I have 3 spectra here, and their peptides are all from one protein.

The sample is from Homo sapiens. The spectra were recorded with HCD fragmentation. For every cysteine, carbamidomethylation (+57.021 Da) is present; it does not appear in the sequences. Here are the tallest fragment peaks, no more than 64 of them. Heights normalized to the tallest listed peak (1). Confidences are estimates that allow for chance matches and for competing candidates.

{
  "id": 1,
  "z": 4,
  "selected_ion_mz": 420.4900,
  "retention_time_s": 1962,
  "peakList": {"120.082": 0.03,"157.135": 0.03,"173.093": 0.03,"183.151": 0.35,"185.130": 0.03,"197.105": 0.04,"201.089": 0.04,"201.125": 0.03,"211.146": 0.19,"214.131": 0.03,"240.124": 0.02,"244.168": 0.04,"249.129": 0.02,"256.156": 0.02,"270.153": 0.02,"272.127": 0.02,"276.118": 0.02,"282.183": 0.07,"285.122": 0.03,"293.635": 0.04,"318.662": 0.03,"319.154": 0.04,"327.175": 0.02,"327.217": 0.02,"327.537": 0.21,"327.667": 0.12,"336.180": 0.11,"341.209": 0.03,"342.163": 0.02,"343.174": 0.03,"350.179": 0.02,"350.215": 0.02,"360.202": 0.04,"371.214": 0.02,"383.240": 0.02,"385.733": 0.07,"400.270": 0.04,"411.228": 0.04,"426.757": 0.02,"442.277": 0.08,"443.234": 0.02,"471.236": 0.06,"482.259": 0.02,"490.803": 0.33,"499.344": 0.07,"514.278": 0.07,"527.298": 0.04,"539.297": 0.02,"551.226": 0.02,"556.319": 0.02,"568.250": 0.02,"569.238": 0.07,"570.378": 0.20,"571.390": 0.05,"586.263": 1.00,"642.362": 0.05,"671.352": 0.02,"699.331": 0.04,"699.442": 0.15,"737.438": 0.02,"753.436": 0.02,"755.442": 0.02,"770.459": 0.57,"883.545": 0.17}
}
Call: GREQDLPLAEAVRPK
Probability: 99%
Assigned peaks: 157.14 [internal LA-CO], 173.09 [internal AE-CO], 183.15 [internal LP-CO], 185.13 [internal LA], 197.11 [b2-NH3], 201.09 [internal AE], 211.15 [internal LP], 214.13 [b2], 244.17 [y2], 272.13 [internal AEA], 282.18 [internal PLA], 285.12 [b5-NH3 2+], 293.64 [b5 2+], 327.22 [internal AVR], 327.54 [y9 3+], 341.21 [y6-H2O 2+], 343.17 [b3], 350.18 [b6 2+], 350.22 [y6 2+], 383.24 [y3-NH3], 385.73 [y7 2+], 400.27 [y3], 411.23 [internal PLAE], 442.28 [y8 2+], 471.24 [b4], 490.80 [y9 2+], 499.34 [y4], 568.25 [b5-H2O], 569.24 [b5-NH3], 570.38 [y5], 586.26 [b5], 753.44 [y7-NH3], 770.46 [y7], 883.55 [y8]

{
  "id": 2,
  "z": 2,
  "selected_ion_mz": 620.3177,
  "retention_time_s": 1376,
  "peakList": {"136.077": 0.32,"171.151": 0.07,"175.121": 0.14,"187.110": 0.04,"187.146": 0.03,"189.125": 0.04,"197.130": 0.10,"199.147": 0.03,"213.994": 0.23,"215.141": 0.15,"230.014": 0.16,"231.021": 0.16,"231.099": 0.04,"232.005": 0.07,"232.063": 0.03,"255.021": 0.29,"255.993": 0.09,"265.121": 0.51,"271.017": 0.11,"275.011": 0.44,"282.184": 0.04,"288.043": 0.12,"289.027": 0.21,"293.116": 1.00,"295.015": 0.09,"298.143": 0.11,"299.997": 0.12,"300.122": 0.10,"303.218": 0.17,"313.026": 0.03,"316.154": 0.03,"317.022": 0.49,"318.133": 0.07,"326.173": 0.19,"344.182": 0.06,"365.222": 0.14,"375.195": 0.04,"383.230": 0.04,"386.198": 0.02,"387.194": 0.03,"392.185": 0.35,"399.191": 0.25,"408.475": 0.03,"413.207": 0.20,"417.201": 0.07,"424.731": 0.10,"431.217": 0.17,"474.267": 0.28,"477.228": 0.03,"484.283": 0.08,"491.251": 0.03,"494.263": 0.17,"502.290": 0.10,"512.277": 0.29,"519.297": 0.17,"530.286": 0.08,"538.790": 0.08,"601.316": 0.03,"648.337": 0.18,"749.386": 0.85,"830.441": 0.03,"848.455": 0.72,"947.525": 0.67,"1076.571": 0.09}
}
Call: YEVVTESEKR
Probability: 99%
Assigned peaks: 136.08 [imm. Y], 171.15 [internal VV-CO], 175.12 [y1], 199.15 [internal VV], 231.10 [internal TE], 265.12 [a2], 293.12 [b2], 300.12 [internal TES-H2O], 303.22 [y2], 318.13 [internal TES], 375.20 [y6 2+], 392.19 [b3], 417.20 [internal VTES], 424.73 [y7 2+], 474.27 [y8 2+], 491.25 [b4], 519.30 [y4], 538.79 [y9 2+], 648.34 [y5], 749.39 [y6], 830.44 [y7-H2O], 848.46 [y7], 947.53 [y8], 1076.57 [y9]

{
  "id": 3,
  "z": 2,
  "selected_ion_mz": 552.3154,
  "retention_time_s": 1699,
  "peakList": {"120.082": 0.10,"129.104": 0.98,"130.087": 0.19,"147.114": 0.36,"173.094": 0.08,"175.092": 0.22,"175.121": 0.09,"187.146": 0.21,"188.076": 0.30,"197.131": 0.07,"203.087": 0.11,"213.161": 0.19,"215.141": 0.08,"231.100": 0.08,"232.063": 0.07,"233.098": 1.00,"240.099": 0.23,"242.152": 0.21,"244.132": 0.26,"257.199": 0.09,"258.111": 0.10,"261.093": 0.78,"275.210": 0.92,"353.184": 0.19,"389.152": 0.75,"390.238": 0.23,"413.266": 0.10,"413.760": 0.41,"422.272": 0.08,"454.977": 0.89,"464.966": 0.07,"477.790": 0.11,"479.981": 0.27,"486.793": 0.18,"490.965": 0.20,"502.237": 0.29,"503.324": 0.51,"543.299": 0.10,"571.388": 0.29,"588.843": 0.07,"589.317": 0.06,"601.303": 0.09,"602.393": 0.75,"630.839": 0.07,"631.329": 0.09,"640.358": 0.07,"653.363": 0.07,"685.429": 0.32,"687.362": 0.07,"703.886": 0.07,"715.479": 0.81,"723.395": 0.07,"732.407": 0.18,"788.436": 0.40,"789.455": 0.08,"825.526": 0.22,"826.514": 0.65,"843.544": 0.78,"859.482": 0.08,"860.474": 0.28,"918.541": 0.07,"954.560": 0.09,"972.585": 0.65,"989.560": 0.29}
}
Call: MEQLVLDKK
Probability: 99%
Assigned peaks: 129.10 [y1-H2O], 130.09 [y1-NH3], 147.11 [y1], 213.16 [internal LV], 233.10 [a2], 240.10 [internal EQ-H2O], 242.15 [internal QL], 244.13 [internal DK], 257.20 [y2-H2O], 258.11 [internal EQ], 261.09 [b2], 275.21 [y2], 389.15 [b3], 390.24 [y3], 413.27 [y7-H2O 2+], 413.76 [y7-NH3 2+], 422.27 [y7 2+], 477.79 [y8-H2O 2+], 486.79 [y8 2+], 502.24 [b4], 503.32 [y4], 601.30 [b5], 602.39 [y5], 715.48 [y6], 825.53 [y7-H2O], 826.51 [y7-NH3], 843.54 [y7], 972.59 [y8]

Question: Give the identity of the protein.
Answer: Synapse-associated protein 1 (SYAP1, Q96A49).

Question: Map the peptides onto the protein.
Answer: GREQDLPLAEAVRPK (233-247), MEQLVLDKK (294-302), YEVVTESEKR (327-336).

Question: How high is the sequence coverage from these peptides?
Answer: Residues covered: 34; residues in the protein: 352; coverage: 10%.